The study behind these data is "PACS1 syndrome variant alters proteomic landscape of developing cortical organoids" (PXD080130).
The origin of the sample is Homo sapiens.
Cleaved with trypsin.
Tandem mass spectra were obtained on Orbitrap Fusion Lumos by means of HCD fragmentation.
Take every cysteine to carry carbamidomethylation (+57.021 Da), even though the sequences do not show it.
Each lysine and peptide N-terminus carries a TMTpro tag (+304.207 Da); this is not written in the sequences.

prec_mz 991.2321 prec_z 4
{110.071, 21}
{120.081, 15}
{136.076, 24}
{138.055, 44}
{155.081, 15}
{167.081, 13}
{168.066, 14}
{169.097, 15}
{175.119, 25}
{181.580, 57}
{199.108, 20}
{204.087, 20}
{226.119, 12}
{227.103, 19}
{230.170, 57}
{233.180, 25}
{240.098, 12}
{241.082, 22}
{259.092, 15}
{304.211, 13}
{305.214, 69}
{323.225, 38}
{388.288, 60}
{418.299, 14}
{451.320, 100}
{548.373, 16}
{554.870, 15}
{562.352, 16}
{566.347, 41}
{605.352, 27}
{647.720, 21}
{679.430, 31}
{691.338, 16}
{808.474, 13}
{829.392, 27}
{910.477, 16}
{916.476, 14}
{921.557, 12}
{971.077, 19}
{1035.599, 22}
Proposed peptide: KVEEDLKADEPS[Phospho]S[Phospho]EES[Phospho]DLEIDK 80% / other 20%
Precursor neutral mass: 3960.899 Da
Identified fragments: 451.32 y1; 305.21 tag ion; 566.35 y2; 679.43 y3; 605.35 b5(2+); 1035.60 b10(2+); 647.72 b9(3+); 971.08 b9(2+); 808.47 y4; 921.56 y5